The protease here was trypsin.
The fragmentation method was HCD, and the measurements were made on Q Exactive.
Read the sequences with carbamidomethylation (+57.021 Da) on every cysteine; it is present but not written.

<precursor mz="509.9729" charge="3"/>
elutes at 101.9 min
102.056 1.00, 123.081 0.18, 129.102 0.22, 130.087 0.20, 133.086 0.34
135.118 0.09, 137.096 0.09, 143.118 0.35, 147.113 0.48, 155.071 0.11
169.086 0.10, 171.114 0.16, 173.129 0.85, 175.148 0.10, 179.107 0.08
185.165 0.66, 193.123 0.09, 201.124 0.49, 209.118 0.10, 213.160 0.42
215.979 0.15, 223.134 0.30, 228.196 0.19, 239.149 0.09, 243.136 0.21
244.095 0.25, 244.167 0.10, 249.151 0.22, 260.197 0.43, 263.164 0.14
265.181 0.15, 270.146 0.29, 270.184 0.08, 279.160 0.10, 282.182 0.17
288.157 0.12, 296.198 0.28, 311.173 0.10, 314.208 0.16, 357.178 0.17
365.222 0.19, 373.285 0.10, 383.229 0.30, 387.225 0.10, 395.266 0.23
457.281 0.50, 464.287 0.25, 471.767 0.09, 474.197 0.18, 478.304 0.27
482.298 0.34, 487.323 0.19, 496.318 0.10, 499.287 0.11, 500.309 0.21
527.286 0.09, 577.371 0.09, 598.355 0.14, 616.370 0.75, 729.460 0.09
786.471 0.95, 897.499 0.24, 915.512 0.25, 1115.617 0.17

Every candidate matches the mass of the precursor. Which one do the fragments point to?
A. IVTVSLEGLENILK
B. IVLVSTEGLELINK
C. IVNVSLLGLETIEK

A
Matched b and y ions: 14 for A, 9 for B and 2 for C.

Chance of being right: 0.99
Peak labels: 102.056 -> imm(E); 786.471 -> y7; 173.129 -> int. VT-CO; 616.370 -> y5; 185.165 -> a2; 201.124 -> int. VT; 147.113 -> y1; 260.197 -> y2; 213.160 -> b2; 143.118 -> int. GL-CO; 482.298 -> b5-H2O; 270.146 -> int. TVS-H2O; 296.198 -> b3-H2O; 915.512 -> y8; 244.095 -> int. EN; 897.499 -> y8-H2O; 395.266 -> b4-H2O; 129.102 -> y1-H2O; 500.309 -> b5; 243.136 -> int. LE; 130.087 -> y1-NH3; 487.323 -> y4; 365.222 -> y6²⁺; 357.178 -> int. LEN; 1115.617 -> y10; 314.208 -> b3; 171.114 -> int. GL; 598.355 -> y5-H2O; 288.157 -> int. TVS; 387.225 -> int. VTVS; 244.167 -> y4²⁺; 373.285 -> y3; 729.460 -> y6